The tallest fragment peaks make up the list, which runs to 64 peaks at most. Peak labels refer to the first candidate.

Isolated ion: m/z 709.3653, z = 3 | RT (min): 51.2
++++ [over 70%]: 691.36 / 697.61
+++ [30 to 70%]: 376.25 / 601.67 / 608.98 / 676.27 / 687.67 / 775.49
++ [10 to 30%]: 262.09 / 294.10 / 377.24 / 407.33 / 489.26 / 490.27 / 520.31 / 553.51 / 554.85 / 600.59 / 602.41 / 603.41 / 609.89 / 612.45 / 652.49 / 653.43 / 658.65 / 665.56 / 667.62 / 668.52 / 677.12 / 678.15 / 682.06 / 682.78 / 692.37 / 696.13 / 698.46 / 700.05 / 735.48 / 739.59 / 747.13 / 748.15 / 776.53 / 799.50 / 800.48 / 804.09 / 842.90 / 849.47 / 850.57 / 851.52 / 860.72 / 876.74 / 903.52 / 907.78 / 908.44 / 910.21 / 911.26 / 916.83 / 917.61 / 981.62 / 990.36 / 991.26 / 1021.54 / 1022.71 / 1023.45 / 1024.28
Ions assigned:
294.10 y2+ +M[Oxidation]K
407.33 y3+ +I
520.31 y4+ +L
735.48 y6+ +SQ
849.47 y7+ +N
1021.54 y9+ +N[Deamidated]G
554.85 y10++ +S
612.45 y11++ +D
876.74 y16++
775.49 b7+
903.52 b8+ +Q
553.51 b10++ +DS
804.09 b15++
860.72 b16++ +L
676.27 y12++ or b6+
776.53 b7+ iso1
850.57 y7+ iso1
Likeliest peptide: KFVSTLVQDSN[Deamidated]GNSQLIM[Oxidation]K
Assignment confidence: uncertain
Could also be: KFVSTLVQDSNGN[Deamidated]SQLIM[Oxidation]K, uncertain
The site of the modification is ambiguous.

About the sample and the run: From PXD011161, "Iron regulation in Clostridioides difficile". This sample is of Clostridioides difficile 050-P50-2011 origin. Recorded for this sample: material: cells (cytoplasmic proteome); genotype: wild type; treatment: high iron; dose: 15 µM iron; time: exponential growth phase; medium: Clostridium difficile minimal medium (CDMM). The protease used was trypsin. Which instrument and fragmentation? LTQ Orbitrap Elite and CID. Fragment m/z values are accurate only to about 0.5.